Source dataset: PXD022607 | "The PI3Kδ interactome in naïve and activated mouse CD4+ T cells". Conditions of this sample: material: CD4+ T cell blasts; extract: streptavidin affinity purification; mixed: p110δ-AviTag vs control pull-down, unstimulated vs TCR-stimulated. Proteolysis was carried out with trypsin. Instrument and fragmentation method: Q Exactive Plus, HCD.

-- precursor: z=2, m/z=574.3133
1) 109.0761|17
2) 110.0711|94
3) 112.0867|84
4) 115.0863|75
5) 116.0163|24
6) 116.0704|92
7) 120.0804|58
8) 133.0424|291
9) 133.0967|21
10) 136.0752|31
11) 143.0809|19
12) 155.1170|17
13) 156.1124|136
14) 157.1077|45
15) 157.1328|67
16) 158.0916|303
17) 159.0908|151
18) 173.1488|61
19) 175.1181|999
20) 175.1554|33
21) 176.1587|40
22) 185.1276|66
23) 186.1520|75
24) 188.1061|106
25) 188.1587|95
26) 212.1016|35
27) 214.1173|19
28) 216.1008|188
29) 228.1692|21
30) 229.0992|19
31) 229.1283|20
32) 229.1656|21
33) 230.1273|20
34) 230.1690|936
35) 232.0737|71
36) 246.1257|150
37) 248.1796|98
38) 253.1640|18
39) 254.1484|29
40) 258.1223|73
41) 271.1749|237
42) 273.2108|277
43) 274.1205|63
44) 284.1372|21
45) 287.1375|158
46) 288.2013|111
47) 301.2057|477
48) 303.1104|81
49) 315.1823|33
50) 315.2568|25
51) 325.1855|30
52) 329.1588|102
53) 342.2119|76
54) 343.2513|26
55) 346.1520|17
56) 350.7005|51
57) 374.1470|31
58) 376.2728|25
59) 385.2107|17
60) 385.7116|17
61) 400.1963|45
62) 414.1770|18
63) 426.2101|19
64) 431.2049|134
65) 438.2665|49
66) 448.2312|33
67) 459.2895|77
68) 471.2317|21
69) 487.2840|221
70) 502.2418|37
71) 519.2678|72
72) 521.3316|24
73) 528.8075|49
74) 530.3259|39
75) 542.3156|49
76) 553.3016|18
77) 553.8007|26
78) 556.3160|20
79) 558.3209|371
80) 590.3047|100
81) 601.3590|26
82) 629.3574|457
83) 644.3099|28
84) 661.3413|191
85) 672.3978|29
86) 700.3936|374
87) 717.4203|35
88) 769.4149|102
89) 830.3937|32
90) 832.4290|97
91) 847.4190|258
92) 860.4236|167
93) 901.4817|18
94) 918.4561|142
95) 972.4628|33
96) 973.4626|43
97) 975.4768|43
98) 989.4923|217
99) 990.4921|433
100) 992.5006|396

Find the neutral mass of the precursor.
1146.612 Da, from (m/z − 1.00728) × 2.

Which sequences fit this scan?
* (tmt)-AWAAAC(cam)LR (99%)

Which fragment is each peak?
y1 175.12, y2 288.20, y3 448.23, y4 519.27, y5 590.30, y6 661.34, y7 847.42, b1 301.21, b2 487.28, b3 558.32, b4 629.36, b5 700.39, b6 860.42, y1-18 157.11, y1-17 158.09, y2-17 271.17, y3-17 431.20, y4-17 502.24, y6-17 644.31, y7-17 830.39, a1 273.21, a2 459.29, a3 530.33, a4 601.36, a5 672.40, a6 832.43, int. AA-28 115.09, int. AA 143.08, int. AAA 214.12, int. WA-28 230.13, int. AC(cam) 232.07, int. C(cam)L-28 246.13, int. WA 258.12, int. C(cam)L 274.12, int. AAC(cam) 303.11, int. WAA 329.16, int. AAAC(cam) 374.15, int. WAAA 400.20, immonium R-17 112.09, immonium C(cam) 133.04, immonium W 159.09, tag ion 230.17